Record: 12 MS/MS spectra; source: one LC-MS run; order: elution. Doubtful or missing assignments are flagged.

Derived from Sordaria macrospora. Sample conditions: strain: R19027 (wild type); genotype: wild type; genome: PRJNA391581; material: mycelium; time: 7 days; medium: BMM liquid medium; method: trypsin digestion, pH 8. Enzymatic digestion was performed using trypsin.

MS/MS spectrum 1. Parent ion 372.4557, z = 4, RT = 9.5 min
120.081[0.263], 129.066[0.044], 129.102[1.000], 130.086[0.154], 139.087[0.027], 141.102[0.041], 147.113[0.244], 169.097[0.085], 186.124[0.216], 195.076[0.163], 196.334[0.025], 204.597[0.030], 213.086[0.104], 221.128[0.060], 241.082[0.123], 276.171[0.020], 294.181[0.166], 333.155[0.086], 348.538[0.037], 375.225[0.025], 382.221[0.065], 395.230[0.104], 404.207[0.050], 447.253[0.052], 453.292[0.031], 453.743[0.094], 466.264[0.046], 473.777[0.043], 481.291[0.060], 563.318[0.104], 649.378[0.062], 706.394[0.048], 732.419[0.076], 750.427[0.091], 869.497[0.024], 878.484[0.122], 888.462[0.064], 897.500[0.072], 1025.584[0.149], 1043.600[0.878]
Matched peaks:
m/z 120.081: immonium F
m/z 129.102: y1-H2O
m/z 130.086: y1-NH3
m/z 141.102: int(PA-CO)
m/z 147.113: y1
m/z 169.097: int(PA)
m/z 186.124: int(GK)
m/z 241.082: b2-H2O
m/z 276.171: y2-H2O
m/z 294.181: y2
m/z 348.538: y9+++
m/z 382.221: int(PQR)
m/z 395.230: y3
m/z 404.207: b7-H2O++
m/z 453.743: b8-H2O++
m/z 466.264: y4
m/z 473.777: y8++
m/z 481.291: int(PQRV)
m/z 563.318: y5
m/z 649.378: int(PQRVPA)
m/z 1025.584: y9-H2O
m/z 1043.600: y9
Rank 1: EEGKPQRVPATFK, 99%
Modifications: none
Formula: C66H107N19O20
Precursor mass error: -0.2 ppm

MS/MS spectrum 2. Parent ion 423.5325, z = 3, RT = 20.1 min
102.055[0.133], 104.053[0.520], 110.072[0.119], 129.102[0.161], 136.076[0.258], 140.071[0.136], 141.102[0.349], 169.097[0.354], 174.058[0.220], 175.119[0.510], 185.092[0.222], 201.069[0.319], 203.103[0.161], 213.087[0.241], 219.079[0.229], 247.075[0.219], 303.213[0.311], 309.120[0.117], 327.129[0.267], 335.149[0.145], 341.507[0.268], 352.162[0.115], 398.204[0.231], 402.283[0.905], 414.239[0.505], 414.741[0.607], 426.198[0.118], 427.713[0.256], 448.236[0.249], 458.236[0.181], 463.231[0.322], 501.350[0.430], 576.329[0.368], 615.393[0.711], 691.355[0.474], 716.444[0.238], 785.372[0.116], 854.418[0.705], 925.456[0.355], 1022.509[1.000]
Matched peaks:
m/z 104.053: immonium M
m/z 136.076: immonium Y
m/z 141.102: int(PA-CO)
m/z 169.097: int(PA)
m/z 175.119: y1
m/z 185.092: int(DP-CO)
m/z 213.087: int(DP)
m/z 219.079: a2
m/z 247.075: b2
m/z 335.149: y2
m/z 341.507: y8+++
m/z 427.713: y6++
m/z 448.236: y3
m/z 463.231: y7++
m/z 576.329: y4
m/z 691.355: y5
m/z 854.418: y6
m/z 925.456: y7
m/z 1022.509: y8
Rank 1: MDPAYDKIC(+57.02)R, 99%
Modifications: carbamidomethylation on C9
Formula: C53H85N15O17S2
Precursor mass error: +5.3 ppm

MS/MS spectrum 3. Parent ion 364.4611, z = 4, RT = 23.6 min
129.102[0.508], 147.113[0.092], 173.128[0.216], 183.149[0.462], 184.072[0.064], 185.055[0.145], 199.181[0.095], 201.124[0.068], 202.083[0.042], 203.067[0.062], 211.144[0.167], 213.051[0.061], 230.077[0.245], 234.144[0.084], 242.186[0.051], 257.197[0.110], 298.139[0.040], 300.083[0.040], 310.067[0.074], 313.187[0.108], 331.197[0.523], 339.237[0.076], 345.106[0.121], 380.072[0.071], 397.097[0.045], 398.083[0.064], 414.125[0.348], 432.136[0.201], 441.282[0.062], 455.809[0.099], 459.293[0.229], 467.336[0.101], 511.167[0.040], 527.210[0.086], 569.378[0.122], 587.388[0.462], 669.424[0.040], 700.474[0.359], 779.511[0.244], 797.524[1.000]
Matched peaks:
m/z 129.102: y1-H2O
m/z 147.113: y1
m/z 173.128: int(SI-CO)
m/z 183.149: int(LP-CO)
m/z 185.055: int(DS-H2O)
m/z 201.124: int(SI)
m/z 202.083: a2
m/z 203.067: int(DS)
m/z 211.144: int(LP)
m/z 213.051: b2-NH3
m/z 230.077: b2
m/z 234.144: y2
m/z 242.186: int(LK)
m/z 257.197: int(KK)
m/z 313.187: y3-H2O
m/z 331.197: y3
m/z 339.237: int(PLK)
m/z 345.106: b3
m/z 414.125: b4-H2O
m/z 432.136: b4
m/z 441.282: y4-H2O
m/z 455.809: y8++
m/z 459.293: y4
m/z 467.336: int(PLKK)
m/z 527.210: b5-H2O
m/z 569.378: y5-H2O
m/z 587.388: y5
m/z 700.474: y6
m/z 779.511: y7-H2O
m/z 797.524: y7
Rank 1: NDDSILPLKKPSK, 99%
Modifications: none
Formula: C64H111N17O21
Precursor mass error: +0.9 ppm

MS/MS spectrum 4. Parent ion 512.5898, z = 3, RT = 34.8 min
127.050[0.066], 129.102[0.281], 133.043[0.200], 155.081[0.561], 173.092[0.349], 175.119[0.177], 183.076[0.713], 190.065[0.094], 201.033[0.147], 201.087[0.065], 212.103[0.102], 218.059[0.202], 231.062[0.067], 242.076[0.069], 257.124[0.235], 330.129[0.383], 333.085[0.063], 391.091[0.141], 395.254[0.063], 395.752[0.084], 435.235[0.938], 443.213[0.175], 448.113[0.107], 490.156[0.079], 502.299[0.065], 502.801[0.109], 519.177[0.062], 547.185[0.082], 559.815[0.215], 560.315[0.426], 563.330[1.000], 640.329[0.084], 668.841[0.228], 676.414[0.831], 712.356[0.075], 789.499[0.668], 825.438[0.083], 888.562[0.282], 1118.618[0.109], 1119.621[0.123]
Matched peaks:
m/z 133.043: immonium C(cam)
m/z 173.092: a2
m/z 175.119: y1
m/z 183.076: b2-H2O
m/z 190.065: int(GC(+57.02)-CO)
m/z 201.087: b2
m/z 218.059: int(GC(+57.02))
m/z 231.062: int(DD)
m/z 330.129: int(DDV)
m/z 333.085: int(GC(+57.02)D)
m/z 391.091: int(C(+57.02)DD)
m/z 395.254: y6++
m/z 435.235: y3
m/z 443.213: int(DDVL)
m/z 448.113: int(GC(+57.02)DD)
m/z 490.156: int(C(+57.02)DDV)
m/z 502.299: y8++
m/z 559.815: y9++
m/z 563.330: y4
m/z 676.414: y5
m/z 789.499: y6
m/z 888.562: y7
m/z 1118.618: y9
m/z 1119.621: y9 isotope
Rank 1: EAGC(+57.02)DDVLIKPYR, 99%
Modifications: carbamidomethylation on C4
Formula: C66H106N18O22S
Precursor mass error: +1.7 ppm

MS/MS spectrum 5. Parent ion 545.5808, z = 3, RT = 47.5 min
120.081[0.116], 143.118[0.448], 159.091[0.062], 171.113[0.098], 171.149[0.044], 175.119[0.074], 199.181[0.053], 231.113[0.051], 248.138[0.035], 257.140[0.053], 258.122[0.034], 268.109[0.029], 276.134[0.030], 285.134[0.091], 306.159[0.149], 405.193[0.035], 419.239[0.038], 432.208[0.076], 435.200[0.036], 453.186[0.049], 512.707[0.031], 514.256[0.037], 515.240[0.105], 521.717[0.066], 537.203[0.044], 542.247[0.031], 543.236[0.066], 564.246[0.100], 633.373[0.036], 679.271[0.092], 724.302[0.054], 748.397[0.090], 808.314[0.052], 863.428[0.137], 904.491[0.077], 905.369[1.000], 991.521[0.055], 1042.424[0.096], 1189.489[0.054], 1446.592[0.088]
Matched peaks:
m/z 120.081: immonium F
m/z 143.118: a2
m/z 171.113: b2
m/z 175.119: y1
m/z 248.138: int(QF-CO)
m/z 257.140: int(FH-CO)
m/z 276.134: int(QF)
m/z 285.134: int(FH)
m/z 306.159: y2
m/z 435.200: y3
m/z 453.186: y7++
m/z 512.707: y8-H2O++
m/z 521.717: y8++
m/z 564.246: y4
m/z 679.271: y5
m/z 724.302: y11-NH3++
m/z 808.314: y6
m/z 905.369: y7
m/z 1042.424: y8
m/z 1189.489: y9
Rank 1: GLQFFHPEDEEMR, 99%
Modifications: none
Formula: C72H103N19O23S
Precursor mass error: +0.7 ppm
Apparently also in the isolation window: VSGVDTIPFR (2+, m/z 545.80): y3 419.239, y5 633.373, y6 748.397, y8 904.491, y9 991.521

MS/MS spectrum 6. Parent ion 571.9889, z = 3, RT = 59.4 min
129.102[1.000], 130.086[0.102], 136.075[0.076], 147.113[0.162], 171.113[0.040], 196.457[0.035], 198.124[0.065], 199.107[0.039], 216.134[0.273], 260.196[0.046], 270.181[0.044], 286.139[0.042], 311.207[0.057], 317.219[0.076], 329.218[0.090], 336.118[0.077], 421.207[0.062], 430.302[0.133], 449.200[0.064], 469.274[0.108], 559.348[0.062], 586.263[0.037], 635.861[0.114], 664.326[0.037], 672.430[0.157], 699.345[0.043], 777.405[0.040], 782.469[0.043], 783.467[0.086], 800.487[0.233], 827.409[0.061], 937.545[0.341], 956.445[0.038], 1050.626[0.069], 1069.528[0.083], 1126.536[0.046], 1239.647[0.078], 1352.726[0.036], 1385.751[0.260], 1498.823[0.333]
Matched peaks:
m/z 129.102: y1-H2O
m/z 130.086: y1-NH3
m/z 136.075: immonium Y
m/z 147.113: y1
m/z 171.113: int(LG)
m/z 198.124: b2-H2O
m/z 199.107: b2-NH3
m/z 216.134: b2
m/z 260.196: y2
m/z 286.139: int(IDG)
m/z 311.207: b3-H2O
m/z 317.219: y3
m/z 329.218: b3
m/z 336.118: int(DGY)
m/z 430.302: y4
m/z 449.200: int(IDGY)
m/z 469.274: y8++
m/z 559.348: y5
m/z 635.861: y11++
m/z 664.326: b6
m/z 672.430: y6
m/z 782.469: y7-H2O
m/z 783.467: y7-NH3
m/z 800.487: y7
m/z 937.545: y8
m/z 1050.626: y9
m/z 1385.751: y12
m/z 1498.823: y13
Rank 1: SKIDGYLHQLELGLK, 99%
Modifications: none
Formula: C78H128N20O23
Precursor mass error: -0.7 ppm

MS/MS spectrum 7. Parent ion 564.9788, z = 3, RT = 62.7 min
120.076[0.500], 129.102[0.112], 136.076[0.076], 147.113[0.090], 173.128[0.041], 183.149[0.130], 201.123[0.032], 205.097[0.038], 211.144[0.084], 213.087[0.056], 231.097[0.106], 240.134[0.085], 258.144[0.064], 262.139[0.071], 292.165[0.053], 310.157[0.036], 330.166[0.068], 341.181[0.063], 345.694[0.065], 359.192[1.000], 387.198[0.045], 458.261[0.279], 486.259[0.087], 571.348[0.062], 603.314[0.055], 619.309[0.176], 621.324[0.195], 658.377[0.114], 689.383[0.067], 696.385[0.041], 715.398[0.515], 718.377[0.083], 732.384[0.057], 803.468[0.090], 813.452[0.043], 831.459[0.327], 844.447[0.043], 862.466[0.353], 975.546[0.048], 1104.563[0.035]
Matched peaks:
m/z 129.102: y1-H2O
m/z 136.076: immonium Y
m/z 147.113: y1
m/z 173.128: int(SI-CO)
m/z 183.149: int(PL-CO)
m/z 201.123: int(SI)
m/z 205.097: int(FG)
m/z 211.144: int(PL)
m/z 213.087: int(PD)
m/z 231.097: int(TE)
m/z 240.134: int(GSI-H2O)
m/z 258.144: int(GSI)
m/z 262.139: y2
m/z 292.165: b2
m/z 330.166: int(TEV)
m/z 341.181: y3-H2O
m/z 359.192: y3
m/z 458.261: y4
m/z 571.348: y5
m/z 603.314: b5-H2O
m/z 621.324: b5
m/z 658.377: y6
m/z 715.398: y7
m/z 718.377: b6
m/z 803.468: a7
m/z 813.452: b7-H2O
m/z 831.459: b7
m/z 862.466: y8
m/z 975.546: y9
m/z 1104.563: b10-H2O
Rank 1: YKTEVPLFGSIVPDK, 99%
Modifications: none
Formula: C80H125N17O23
Precursor mass error: +0.7 ppm

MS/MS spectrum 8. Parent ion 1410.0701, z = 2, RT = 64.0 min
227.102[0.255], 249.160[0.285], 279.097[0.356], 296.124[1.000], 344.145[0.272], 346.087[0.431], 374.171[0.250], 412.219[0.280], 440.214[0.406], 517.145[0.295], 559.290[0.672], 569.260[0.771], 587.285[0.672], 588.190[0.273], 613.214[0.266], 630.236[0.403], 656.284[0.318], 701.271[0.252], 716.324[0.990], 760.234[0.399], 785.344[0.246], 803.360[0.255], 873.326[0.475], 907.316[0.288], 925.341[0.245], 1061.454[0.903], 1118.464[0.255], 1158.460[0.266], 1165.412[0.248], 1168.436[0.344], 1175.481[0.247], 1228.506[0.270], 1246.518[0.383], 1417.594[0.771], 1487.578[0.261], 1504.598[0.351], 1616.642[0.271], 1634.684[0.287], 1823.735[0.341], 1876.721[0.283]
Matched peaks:
m/z 227.102: int(PE)
m/z 279.097: y2-NH3
m/z 296.124: y2
m/z 344.145: int(DDL)
m/z 346.087: int(DDD)
m/z 374.171: b3
m/z 440.214: int(PEGGV)
m/z 559.290: a6
m/z 587.285: b6
m/z 716.324: b7
m/z 785.344: b8-H2O
m/z 803.360: b8
m/z 925.341: y8
m/z 1061.454: b11
m/z 1118.464: b12
m/z 1158.460: b13-NH3
m/z 1168.436: y11
m/z 1175.481: b13
m/z 1228.506: b14-H2O
m/z 1246.518: b14
m/z 1417.594: b16
m/z 1487.578: b17-NH3
m/z 1634.684: b18-NH3
m/z 1823.735: b20
Rank 1: FPEGGVESSGNGGAGNSFGDAGNDDDLYN, 90%
Modifications: none
Formula: C116H163N33O50
Precursor mass error: +1.1 ppm

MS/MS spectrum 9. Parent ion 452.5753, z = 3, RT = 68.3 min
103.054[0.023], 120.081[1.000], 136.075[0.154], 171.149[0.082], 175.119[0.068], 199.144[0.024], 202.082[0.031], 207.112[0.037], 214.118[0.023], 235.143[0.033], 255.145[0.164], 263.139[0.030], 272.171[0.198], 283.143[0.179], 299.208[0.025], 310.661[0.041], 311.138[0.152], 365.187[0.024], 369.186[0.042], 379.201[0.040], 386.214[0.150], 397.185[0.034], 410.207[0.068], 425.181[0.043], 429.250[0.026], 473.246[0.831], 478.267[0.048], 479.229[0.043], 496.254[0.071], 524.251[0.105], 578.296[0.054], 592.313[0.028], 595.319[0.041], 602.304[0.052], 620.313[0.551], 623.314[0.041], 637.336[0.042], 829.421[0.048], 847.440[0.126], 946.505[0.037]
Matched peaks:
m/z 120.081: immonium F
m/z 136.075: immonium Y
m/z 171.149: int(VV-CO)
m/z 175.119: y1
m/z 199.144: int(VV)
m/z 202.082: int(SN)
m/z 214.118: int(VGG)
m/z 235.143: int(YV-CO)
m/z 255.145: y2-NH3
m/z 263.139: int(YV)
m/z 272.171: y2
m/z 283.143: a2
m/z 310.661: y5++
m/z 311.138: b2
m/z 369.186: y3-NH3
m/z 386.214: y3
m/z 410.207: b3
m/z 473.246: y4
m/z 595.319: a6
m/z 602.304: y5-H2O
m/z 620.313: y5
m/z 623.314: b6
m/z 847.440: y8
m/z 946.505: y9
Rank 1: FYVVGGLFSNPR, 99%
Modifications: none
Formula: C65H94N16O16
Precursor mass error: +0.5 ppm

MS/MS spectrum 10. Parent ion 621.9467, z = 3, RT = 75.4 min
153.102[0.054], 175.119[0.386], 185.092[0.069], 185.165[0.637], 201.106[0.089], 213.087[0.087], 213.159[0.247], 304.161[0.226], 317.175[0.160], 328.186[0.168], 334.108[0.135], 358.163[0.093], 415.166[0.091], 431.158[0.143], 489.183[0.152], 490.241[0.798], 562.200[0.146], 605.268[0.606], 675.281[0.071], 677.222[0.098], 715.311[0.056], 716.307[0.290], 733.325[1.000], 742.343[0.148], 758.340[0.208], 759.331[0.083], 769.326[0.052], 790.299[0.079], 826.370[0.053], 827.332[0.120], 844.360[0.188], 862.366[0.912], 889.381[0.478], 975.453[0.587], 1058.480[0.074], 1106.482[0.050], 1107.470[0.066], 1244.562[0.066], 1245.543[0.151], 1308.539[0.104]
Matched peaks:
m/z 175.119: y1
m/z 185.092: int(DP-CO)
m/z 185.165: a2
m/z 213.087: int(DP)
m/z 213.159: b2
m/z 304.161: y2
m/z 328.186: b3
m/z 334.108: int(M(+15.99)GE)
m/z 358.163: y5-H2O++
m/z 431.158: int(DWE)
m/z 490.241: y3
m/z 562.200: int(PM(+15.99)GEM)
m/z 605.268: y4
m/z 675.281: int(PM(+15.99)GEML)
m/z 715.311: y5-H2O
m/z 716.307: y5-NH3
m/z 733.325: y5
m/z 758.340: b7
m/z 844.360: y6-H2O
m/z 862.366: y6
m/z 889.381: b8
m/z 975.453: y7
m/z 1106.482: y8
Rank 1: IVDPM(+15.99)GEMLEQDWER, 75%; IVDPMGEM(+15.99)LEQDWER, 25%

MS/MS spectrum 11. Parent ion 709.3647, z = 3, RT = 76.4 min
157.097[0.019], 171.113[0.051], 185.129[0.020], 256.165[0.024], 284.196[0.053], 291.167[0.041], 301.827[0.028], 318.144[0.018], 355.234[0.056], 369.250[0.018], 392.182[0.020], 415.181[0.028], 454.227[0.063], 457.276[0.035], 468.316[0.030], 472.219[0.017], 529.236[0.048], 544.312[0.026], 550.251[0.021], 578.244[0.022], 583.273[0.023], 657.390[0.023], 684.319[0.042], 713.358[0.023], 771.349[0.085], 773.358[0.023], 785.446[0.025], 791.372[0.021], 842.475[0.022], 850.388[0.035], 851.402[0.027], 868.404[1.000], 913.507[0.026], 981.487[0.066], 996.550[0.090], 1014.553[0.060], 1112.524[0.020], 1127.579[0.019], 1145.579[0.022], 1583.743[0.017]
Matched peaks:
m/z 171.113: b2
m/z 185.129: int(AL)
m/z 256.165: int(ALA)
m/z 284.196: b3
m/z 291.167: y3
m/z 318.144: int(GPY)
m/z 355.234: b4
m/z 369.250: int(ALAL)
m/z 415.181: int(PSTE)
m/z 454.227: y4
m/z 468.316: b5
m/z 578.244: int(PSTEY)
m/z 583.273: y5
m/z 684.319: y6
m/z 771.349: y7
m/z 785.446: b8
m/z 842.475: b9
m/z 850.388: y8-H2O
m/z 868.404: y8
m/z 913.507: b10
m/z 981.487: y9
m/z 996.550: b11-H2O
m/z 1014.553: b11
m/z 1112.524: y10
m/z 1127.579: b12-H2O
m/z 1583.743: y15-H2O
Rank 1: VALALGPYGATMIPSTEYSGK, 99%
Modifications: none
Formula: C96H152N22O30S
Precursor mass error: -2.0 ppm

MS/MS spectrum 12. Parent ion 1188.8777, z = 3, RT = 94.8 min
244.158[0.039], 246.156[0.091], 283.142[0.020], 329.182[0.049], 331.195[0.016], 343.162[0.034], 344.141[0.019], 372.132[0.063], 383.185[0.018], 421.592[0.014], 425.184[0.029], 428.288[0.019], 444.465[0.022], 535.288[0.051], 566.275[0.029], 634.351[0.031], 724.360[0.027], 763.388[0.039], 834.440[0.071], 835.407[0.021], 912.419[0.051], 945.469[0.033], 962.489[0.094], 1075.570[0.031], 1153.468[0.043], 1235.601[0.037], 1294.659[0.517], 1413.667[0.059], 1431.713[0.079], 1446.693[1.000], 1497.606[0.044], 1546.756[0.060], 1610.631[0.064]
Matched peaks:
m/z 331.195: y3
m/z 344.141: b3
m/z 372.132: int(PNC(+57.02))
m/z 535.288: y5
m/z 634.351: y6
m/z 763.388: y7
m/z 834.440: y8
m/z 945.469: y9-NH3
m/z 962.489: y9
m/z 1075.570: y10
m/z 1235.601: y11
m/z 1446.693: y13
m/z 1610.631: b16
Rank 1: DDIGDDGDDAVHSAINFYVVPNC(+57.02)IQAEVGFSPK, 90%
Modifications: carbamidomethylation on C23
Formula: C155H230N40O55S
Precursor mass error: -1.1 ppm